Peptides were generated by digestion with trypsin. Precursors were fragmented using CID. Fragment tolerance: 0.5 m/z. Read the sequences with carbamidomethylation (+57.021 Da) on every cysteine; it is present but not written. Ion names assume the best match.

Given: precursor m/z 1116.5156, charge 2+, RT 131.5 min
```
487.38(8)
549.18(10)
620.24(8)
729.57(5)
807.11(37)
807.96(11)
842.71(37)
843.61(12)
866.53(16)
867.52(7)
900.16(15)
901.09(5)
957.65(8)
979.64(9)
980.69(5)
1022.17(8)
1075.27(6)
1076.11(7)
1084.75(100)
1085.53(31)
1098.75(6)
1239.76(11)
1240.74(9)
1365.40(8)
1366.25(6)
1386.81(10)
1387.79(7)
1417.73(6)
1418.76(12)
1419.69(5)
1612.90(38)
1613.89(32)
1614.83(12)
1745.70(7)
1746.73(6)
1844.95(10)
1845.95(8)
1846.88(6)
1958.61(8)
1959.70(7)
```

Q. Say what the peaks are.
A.
| m/z | ion |
|---|---|
| 487.38 | y4 |
| 729.57 | y6 |
| 866.53 | y7 |
| 979.64 | y8 |
| 1239.76 | y10 |
| 1386.81 | y11 |
| 1612.90 | y13 |
| 807.11 | y13^2 |
| 842.71 | y14^2 |
| 900.16 | y15^2 |
| 957.65 | y16^2 |
| 1022.17 | y17^2 |
| 549.18 | b4 |
| 620.24 | b5 |
| 1745.70 | b14 |
| 1844.95 | b15 |
| 867.52 | y7+i |
| 980.69 | y8+i |
| 1240.74 | y10+i |
| 1387.79 | y11+i |
| 1613.89 | y13+i |
| 1746.73 | b14+i |
| 1845.95 | b15+i |

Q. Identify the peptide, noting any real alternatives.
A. {"[Acetyl]-M[Oxidation]EDDAPEFMEIHEIVIQK": 0.99}

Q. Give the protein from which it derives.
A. phosphoenolpyruvate carboxykinase (GTP) (A0A8W8KGE8), residues 1 to 18; it is shared, with other genes numbering 3.

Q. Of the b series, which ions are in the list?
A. b4, b5, b14 and b15.

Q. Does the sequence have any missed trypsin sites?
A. The peptide contains none.

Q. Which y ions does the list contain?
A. y4, y6, y7, y8, y10, y11, y13, y14, y15, y16 and y17.